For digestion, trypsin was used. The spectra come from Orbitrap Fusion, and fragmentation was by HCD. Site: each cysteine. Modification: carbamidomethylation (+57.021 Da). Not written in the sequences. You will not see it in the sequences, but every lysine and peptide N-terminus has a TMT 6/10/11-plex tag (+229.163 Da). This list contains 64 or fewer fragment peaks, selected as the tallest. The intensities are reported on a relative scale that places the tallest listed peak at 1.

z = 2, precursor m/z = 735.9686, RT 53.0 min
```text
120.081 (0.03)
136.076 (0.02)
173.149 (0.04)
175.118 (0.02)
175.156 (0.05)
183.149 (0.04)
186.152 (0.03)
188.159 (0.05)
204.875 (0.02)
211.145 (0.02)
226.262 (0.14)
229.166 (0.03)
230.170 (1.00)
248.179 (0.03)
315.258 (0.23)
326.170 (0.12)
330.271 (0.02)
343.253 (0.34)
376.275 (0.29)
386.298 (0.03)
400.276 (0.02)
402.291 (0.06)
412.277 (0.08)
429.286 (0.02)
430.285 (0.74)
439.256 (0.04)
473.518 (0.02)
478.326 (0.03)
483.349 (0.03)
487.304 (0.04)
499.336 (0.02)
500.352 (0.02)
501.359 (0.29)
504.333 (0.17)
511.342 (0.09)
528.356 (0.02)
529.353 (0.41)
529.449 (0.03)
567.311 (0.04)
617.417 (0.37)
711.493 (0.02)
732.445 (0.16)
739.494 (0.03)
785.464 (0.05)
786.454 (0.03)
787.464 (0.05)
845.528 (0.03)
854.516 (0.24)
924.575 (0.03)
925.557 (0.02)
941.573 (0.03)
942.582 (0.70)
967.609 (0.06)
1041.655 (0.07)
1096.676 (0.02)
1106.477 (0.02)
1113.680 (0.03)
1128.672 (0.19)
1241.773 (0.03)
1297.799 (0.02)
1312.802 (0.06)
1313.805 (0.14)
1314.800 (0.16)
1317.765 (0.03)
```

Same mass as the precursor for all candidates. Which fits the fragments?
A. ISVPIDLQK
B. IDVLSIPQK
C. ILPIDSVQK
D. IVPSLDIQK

Final answer: A, ISVPIDLQK.

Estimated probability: 99%
Labelled peaks: 376.275 [y1], 504.333 [y2], 617.417 [y3], 732.445 [y4], 845.528 [y5], 942.582 [y6], 1041.655 [y7], 1128.672 [y8], 343.253 [b1], 430.285 [b2], 529.353 [b3], 739.494 [b5], 854.516 [b6], 967.609 [b7], 487.304 [y2-NH3], 924.575 [y6-H2O], 925.557 [y6-NH3], 412.277 [b2-H2O], 511.342 [b3-H2O], 315.258 [a1], 402.291 [a2], 501.359 [a3], 711.493 [a5], 183.149 [internal-PI-CO], 211.145 [internal-PI], 326.170 [internal-PID], 439.256 [internal-PIDL], 567.311 [internal-PIDLQ], 230.170 [intact tag]